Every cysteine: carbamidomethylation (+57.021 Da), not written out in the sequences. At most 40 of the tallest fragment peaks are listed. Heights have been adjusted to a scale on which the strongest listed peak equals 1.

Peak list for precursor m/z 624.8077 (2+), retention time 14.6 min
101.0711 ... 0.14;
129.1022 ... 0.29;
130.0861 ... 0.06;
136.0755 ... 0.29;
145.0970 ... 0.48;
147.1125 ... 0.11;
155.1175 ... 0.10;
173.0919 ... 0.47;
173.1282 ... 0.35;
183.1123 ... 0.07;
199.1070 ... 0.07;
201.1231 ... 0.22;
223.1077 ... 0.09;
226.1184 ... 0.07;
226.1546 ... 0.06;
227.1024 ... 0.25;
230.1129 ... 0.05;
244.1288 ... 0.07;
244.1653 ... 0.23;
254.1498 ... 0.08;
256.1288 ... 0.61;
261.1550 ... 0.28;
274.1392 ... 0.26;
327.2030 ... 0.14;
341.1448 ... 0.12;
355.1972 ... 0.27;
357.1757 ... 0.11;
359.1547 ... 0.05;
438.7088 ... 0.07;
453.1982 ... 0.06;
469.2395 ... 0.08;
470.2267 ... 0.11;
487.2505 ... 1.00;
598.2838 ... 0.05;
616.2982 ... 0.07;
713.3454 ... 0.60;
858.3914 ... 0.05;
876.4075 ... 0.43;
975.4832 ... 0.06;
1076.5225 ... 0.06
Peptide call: TATVYPEPQ[Deamidated]NK (prob. 0.90); or TATVYPEPQN[Deamidated]K (prob. 0.05)
Cleavages seen: 8 of 10
Protein match: NADP-dependent malic enzyme (ME1, P48163)
Location: 526-536
Taxon: Homo sapiens
Neutral mass: 1247.601 Da
Residues whose order the peaks leave open: T1-A2, P8-Q9
Peaks accounted for under the best match: 129.1022 [y1-18]; 130.0861 [y1-17]; 136.0755 [imm. Y]; 145.0970 [a2]; 147.1125 [y1]; 173.0919 [b2]; 173.1282 [internal TV-28]; 183.1123 [internal TV-18]; 199.1070 [internal PE-28]; 201.1231 [internal TV]; 227.1024 [internal PE]; 244.1288 [y2-17]; 256.1288 [b3-18]; 261.1550 [y2]; 274.1392 [b3]; 341.1448 [internal PQ[Deamidated]N]; 355.1972 [b4-18]; 357.1757 [y6^2]; 438.7088 [y7^2]; 453.1982 [internal PEPQ[Deamidated]]; 469.2395 [y4-18]; 470.2267 [y4-17]; 487.2505 [y4]; 598.2838 [y5-18]; 616.2982 [y5]; 713.3454 [y6]; 858.3914 [y7-18]; 876.4075 [y7]; 975.4832 [y8]; 1076.5225 [y9]

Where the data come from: The sample was sourced from Homo sapiens. Recorded for this sample: run type: fraction series; material: post-mortem brain tissue; clinical group: dementia; fraction: ERLIC fraction 06. Digestion was done with trypsin. Fragmentation method: HCD.